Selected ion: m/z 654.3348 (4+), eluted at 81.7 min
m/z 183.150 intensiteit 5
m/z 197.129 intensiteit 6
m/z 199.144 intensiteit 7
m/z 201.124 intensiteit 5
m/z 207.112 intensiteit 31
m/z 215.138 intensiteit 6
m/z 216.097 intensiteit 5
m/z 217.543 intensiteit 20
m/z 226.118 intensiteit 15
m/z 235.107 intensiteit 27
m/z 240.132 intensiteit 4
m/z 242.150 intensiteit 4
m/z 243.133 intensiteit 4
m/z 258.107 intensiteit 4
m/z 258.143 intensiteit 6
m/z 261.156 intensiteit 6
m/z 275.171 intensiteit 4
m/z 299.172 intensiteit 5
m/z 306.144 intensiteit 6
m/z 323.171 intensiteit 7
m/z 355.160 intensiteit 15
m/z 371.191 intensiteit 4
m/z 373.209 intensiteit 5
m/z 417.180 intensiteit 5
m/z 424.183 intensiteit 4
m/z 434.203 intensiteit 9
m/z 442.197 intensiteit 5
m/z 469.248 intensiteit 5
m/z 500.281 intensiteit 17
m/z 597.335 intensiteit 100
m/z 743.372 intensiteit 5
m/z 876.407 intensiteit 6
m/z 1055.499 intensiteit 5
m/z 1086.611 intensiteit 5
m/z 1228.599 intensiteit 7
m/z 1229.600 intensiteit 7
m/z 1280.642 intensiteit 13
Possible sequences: {"SFAQPQESTTLESQLEQLPPQQK": "90%"}
Modified residues: none; Elemental formula: C113H180N30O41; Precursor error: +6.8 ppm; Backbone bonds with an ion: 6 of 22; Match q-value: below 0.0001; From protein: Cell division protein FtsA (ftsA, A0AAX1JZP4); Neutral mass: 2613.310 Da; Residues the ladder does not order: S1-F2, P5-L18, P20-Q21, Q22-K23
Marked peaks: 597.335 = y5, 207.112 = a2, 235.107 = b2, 500.281 = y4, 226.118 = int(QP), 355.160 = int(PQE), 434.203 = b4, 323.171 = int(PPQ), 197.129 = int(TL-H2O), 306.144 = b3, 258.143 = y2-NH3, 215.138 = int(TL), 299.172 = y5²⁺, 417.180 = b4-NH3, 216.097 = int(SQ), 275.171 = y2, 371.191 = int(QLE), 243.133 = int(LE), 258.107 = int(QE), 242.150 = int(QL)

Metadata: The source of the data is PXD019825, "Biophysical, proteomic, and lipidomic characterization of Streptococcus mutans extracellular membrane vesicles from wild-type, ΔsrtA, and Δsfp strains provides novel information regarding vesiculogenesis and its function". Taxon: Streptococcus mutans serotype C. Recorded for this sample: material: cytoplasmic membrane; medium: Terleckyj defined medium; genotype: srtA deletion. The protease used was trypsin. Measured on Q Exactive HF.